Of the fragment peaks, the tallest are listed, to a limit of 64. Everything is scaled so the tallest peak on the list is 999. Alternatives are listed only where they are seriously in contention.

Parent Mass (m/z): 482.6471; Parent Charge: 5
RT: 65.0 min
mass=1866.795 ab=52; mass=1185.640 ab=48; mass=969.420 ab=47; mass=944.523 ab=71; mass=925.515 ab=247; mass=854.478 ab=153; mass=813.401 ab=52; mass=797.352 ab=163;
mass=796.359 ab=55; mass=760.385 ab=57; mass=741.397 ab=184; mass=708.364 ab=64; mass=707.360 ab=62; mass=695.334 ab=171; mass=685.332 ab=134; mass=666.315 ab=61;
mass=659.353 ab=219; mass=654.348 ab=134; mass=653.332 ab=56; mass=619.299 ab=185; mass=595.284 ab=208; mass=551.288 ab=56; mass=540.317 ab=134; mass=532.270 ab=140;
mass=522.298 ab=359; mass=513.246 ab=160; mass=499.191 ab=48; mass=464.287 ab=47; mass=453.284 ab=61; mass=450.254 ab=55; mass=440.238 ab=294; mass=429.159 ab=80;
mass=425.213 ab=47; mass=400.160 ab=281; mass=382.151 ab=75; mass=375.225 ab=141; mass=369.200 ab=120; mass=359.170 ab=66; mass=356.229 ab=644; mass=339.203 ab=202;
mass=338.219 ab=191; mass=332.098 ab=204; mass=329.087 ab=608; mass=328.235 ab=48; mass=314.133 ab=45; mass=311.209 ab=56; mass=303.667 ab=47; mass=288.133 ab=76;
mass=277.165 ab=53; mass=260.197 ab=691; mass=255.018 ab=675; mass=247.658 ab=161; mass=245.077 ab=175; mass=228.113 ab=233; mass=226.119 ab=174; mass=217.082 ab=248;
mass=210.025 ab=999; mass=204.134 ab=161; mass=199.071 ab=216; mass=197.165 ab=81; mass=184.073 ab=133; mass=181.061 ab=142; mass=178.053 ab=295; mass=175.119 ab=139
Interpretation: KNIPSEDESSHLQTALHFDIK - 99%
Modified residues: none
Monoisotopic mass: 2408.1972 Da
Error: +0.8 ppm
Intensity explained: 33%
Bond coverage: 8 of 20
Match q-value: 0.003
Ion assignments: 226.12: b2-NH3, 260.20: y2, 314.13: int PSE, 328.24: a3, 338.22: b3-H2O, 339.20: b3-NH3, 356.23: b3, 375.23: y3, 400.16: int HFD, 425.21: int SSHL, 429.16: int PSED, 453.28: b4, 513.25: int LHFD, 522.30: y4, 540.32: b5, 659.35: y5, 685.33: y18^3, 944.52: y8

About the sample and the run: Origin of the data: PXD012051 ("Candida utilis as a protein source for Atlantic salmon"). The sample was taken from Salmo salar. Recorded for this sample: material: blood plasma. The digest was prepared with trypsin. Recorded on Q Exactive.